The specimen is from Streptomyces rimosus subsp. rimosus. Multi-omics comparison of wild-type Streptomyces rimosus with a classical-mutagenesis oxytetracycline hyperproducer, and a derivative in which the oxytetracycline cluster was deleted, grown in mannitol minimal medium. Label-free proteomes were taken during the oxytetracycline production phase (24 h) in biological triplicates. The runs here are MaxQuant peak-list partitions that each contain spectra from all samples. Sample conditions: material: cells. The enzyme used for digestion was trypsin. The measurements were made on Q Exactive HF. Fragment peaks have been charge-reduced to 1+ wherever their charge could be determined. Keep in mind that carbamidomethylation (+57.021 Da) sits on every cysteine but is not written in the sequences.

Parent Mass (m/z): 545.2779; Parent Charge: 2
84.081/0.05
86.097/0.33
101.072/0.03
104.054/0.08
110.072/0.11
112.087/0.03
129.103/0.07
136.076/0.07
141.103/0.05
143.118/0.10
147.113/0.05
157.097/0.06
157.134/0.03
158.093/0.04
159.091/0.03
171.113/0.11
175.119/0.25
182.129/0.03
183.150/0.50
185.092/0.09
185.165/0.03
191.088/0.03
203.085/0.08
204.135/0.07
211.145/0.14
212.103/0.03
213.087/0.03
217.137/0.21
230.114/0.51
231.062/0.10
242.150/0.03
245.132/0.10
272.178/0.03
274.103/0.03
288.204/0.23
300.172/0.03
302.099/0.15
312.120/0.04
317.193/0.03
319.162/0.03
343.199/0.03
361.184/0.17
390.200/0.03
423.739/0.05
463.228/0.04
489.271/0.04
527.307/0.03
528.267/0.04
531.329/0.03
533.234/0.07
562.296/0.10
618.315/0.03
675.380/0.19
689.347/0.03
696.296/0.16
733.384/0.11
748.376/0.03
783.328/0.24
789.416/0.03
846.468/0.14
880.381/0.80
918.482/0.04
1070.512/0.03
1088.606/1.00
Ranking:
1) DDAILVNSSR (99%)
Molecular formula: C44H76N14O18
Monoisotopic mass: 1088.5462 Da
Precursor mass error: -4.5 ppm
Bonds covered: 6 of 9
Taxon: Streptomyces rimosus
Precursor neutral mass: 1088.541 Da
What each peak is: 86.10 -> immonium L/I, 175.12 -> y1+, 675.38 -> y6+, 302.10 -> b3+, 231.06 -> b2+, 562.30 -> y5+, 158.09 -> y1-NH3+, 528.27 -> b5+, 463.23 -> y4+, 112.09 -> immonium R-NH3, 274.10 -> a3+